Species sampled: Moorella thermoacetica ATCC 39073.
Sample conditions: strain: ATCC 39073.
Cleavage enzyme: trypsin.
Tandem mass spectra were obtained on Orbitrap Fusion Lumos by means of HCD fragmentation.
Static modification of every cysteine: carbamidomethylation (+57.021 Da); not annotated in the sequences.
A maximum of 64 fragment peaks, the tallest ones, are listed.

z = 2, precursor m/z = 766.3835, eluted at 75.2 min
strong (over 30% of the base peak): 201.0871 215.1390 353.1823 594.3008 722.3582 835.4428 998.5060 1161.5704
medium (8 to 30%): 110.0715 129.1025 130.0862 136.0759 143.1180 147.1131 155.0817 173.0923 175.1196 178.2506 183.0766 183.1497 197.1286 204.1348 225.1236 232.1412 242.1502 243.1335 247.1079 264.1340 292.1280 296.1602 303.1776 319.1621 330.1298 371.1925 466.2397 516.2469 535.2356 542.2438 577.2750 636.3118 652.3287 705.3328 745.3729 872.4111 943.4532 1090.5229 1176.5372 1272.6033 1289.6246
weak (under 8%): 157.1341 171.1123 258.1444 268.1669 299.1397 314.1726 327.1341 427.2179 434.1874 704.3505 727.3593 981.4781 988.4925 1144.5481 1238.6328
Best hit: ELQYYLQQYAGR
Posterior probability: 99%
Mods: none
Calculated monoisotopic mass: 1530.7467 Da
Mass error: +3.8 ppm
Cleavages seen: 10 of 11
Peak annotations: 136.0759 (immonium Y) | 175.1196 (y1) | 215.1390 (a2) | 225.1236 (b2-H2O) | 232.1412 (y2) | 242.1502 (int LQ) | 243.1335 (b2) | 264.1340 (int QY-CO) | 292.1280 (int QY) | 299.1397 (int YY-CO) | 303.1776 (y3) | 327.1341 (int YY) | 353.1823 (b3-H2O) | 371.1925 (b3) | 466.2397 (y4) | 516.2469 (b4-H2O) | 577.2750 (y5-NH3) | 594.3008 (y5) | 705.3328 (y6-NH3) | 722.3582 (y6) | 835.4428 (y7) | 981.4781 (y8-NH3) | 998.5060 (y8) | 1144.5481 (y9-NH3) | 1161.5704 (y9) | 1272.6033 (y10-NH3) | 1289.6246 (y10)